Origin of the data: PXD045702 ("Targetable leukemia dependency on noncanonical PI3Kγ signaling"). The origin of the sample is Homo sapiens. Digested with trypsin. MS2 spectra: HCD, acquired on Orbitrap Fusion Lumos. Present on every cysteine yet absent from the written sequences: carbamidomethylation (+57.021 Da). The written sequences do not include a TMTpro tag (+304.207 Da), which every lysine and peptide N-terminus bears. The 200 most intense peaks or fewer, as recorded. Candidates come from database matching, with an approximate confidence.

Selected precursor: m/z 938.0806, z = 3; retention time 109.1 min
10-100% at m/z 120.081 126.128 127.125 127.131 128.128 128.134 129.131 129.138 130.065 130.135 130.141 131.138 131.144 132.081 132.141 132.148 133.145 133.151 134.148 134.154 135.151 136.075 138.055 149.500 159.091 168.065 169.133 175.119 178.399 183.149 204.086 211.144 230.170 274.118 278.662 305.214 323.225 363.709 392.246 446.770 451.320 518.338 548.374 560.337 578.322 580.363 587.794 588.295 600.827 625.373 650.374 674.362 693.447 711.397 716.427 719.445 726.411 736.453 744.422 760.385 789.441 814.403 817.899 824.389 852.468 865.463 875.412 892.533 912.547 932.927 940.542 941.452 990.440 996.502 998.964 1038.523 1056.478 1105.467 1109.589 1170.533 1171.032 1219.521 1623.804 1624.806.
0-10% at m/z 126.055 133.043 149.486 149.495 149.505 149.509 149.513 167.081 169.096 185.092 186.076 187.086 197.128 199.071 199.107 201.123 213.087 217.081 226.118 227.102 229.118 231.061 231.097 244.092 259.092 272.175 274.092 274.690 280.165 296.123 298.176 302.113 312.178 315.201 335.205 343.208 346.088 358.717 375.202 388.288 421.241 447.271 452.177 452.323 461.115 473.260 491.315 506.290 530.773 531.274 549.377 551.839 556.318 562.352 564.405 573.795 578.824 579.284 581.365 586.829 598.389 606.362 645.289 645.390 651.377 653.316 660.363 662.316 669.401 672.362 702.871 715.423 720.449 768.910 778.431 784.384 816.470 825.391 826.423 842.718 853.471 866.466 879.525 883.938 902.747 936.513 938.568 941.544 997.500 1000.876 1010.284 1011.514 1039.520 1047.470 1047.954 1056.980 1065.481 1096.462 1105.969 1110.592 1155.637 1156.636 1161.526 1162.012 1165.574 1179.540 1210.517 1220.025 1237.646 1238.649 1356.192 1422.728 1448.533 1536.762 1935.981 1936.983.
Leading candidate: GRPPPT[+79.9663]PLFGDDDDDDDIDWLG
Reliability: confident
Competing matches: none in contention
Mods: phosphorylation on T6
Formula: C114[13C]7H176N27[15N]2O46P
Theoretical neutral mass: 2811.2237 Da
Bonds covered: 13 of 21
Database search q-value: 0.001
Protein: FK506-binding protein 15 (FKBP15, Q5T1M5)
Position in protein: 1198-1219
Order not fixed by the main ion series: G1-R2, P3-L8, W20-G22
Peaks accounted for: W immonium = 159.091, b19-H3PO4^2+ = 1170.533, b6-H3PO4 = 892.533, b17^2+ = 1105.467, b17-H3PO4^2+ = 1056.478, b6-H3PO4^2+ = 446.770, reporter ion = 128.134, reporter ion = 130.141, reporter ion = 129.138, reporter ion = 132.141, b9^2+ = 674.362, reporter ion = 127.131, reporter ion = 130.135, reporter ion = 128.128, reporter ion = 132.148, reporter ion = 133.145, b19^2+ = 1219.521, reporter ion = 129.131, reporter ion = 131.144, reporter ion = 134.148, reporter ion = 134.154, reporter ion = 133.151, reporter ion = 131.138, b8^2+ = 600.827, intact tag = 305.214, reporter ion = 135.151, reporter ion = 127.125, F immonium = 120.081, reporter ion = 126.128, b12^2+ = 817.899, b11^2+ = 760.385, b2 = 518.338, b9-H3PO4^2+ = 625.373, b15^2+ = 990.440, b15-H3PO4^2+ = 941.452, b19-H3PO4^2+ 13C = 1171.032, b11-H3PO4^2+ = 711.397, b14^2+ = 932.927, b13^2+ = 875.412, b16-H3PO4^2+ = 998.964, b17-H2O^2+ = 1096.462, b8-H3PO4^2+ = 551.839, b16^2+ = 1047.954, b17-H3PO4^2+ 13C = 1056.980, b14-H3PO4^2+ = 883.938, b13-H3PO4^2+ = 826.423, b12-H3PO4^2+ = 768.910, b19^2+ 13C = 1220.025, b17^2+ 13C = 1105.969, int. DDD = 346.088, b19-H2O^2+ = 1210.517, int. PLFGDD = 645.289, b10^2+ = 702.871, int. DDDD = 461.115, y3 = 375.202, b6-H3PO4^2+ 13C = 447.271, b18^2+ = 1162.012